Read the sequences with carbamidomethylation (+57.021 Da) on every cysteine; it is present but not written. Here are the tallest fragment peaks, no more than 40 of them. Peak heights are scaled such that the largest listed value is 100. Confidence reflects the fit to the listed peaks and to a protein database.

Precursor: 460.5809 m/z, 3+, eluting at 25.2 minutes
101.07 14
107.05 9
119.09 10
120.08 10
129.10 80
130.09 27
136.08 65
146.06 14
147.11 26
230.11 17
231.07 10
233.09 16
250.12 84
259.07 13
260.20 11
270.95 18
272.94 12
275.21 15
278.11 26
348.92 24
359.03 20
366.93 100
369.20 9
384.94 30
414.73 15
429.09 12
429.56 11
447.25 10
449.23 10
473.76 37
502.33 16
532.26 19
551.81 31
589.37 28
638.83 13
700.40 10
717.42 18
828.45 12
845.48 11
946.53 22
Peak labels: 101.07 imm(Q), 129.10 y1-H2O, 130.09 y1-NH3, 136.08 imm(Y), 147.11 y1, 230.11 internal TQ, 250.12 a2, 275.21 y2, 278.11 b2, 414.73 y7-NH3²⁺, 473.76 y8²⁺, 502.33 y4, 551.81 y10²⁺, 589.37 y5, 700.40 y6-NH3, 717.42 y6, 828.45 y7-NH3, 845.48 y7, 946.53 y8
Sequences that fit:
* NYGVTQQSNIKK (firm)
Elemental formula: C59H98N18O20
Monoisotopic mass: 1378.7205 Da
Mass error: +0.3 ppm
Intensity explained: 59%
Bonds covered: 8 of 11
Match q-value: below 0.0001
Source protein: Metal-dependent hydrolase (BATR1942_12750, A0ABN3ZE40)
Measured neutral mass: 1378.721 Da
Stretches of unproven order: N1-Y2, G3-V4, N9-I10

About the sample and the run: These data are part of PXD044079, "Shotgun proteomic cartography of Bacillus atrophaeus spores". The origin of the sample is Bacillus atrophaeus ATCC 9372. Conditions of this sample: strain: ATCC 9372; material: spores; extract: SDS-PAGE single band, trypsin digest. The digest was prepared with trypsin. Which instrument? Q Exactive HF.